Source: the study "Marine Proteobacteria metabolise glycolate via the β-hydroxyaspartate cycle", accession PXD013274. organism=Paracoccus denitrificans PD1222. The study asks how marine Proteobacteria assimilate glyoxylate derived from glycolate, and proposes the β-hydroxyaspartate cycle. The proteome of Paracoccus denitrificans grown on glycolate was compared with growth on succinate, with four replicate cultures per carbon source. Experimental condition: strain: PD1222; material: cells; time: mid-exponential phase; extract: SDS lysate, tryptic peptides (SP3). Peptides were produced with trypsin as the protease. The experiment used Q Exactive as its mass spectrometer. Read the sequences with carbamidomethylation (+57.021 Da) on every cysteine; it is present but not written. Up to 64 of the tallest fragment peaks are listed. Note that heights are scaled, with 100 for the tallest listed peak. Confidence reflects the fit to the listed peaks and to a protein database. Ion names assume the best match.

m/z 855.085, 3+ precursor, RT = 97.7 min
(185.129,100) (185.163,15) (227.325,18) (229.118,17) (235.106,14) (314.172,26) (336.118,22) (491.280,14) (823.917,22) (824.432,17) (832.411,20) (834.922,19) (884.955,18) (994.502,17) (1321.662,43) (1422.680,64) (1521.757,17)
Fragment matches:
  185.129 b2
  314.172 b3
  336.118 int(DGY)
  491.280 y5
  834.922 y15(2+)
  994.502 y18(2+)
  1321.662 y12
  1422.680 y13
  1521.757 y14
Proposed peptide: LAEFDGYVFVTSEYNHSISGSLK
Certainty: probable
Monoisotopic mass: 2562.2278 Da
Share of listed intensity explained: 70%
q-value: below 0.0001
Organism: Paracoccus denitrificans
Observed mass: 2562.233 Da
Stretches of unproven order: L1-A2, F4-D5, G6-V8, S12-I18, S19-K23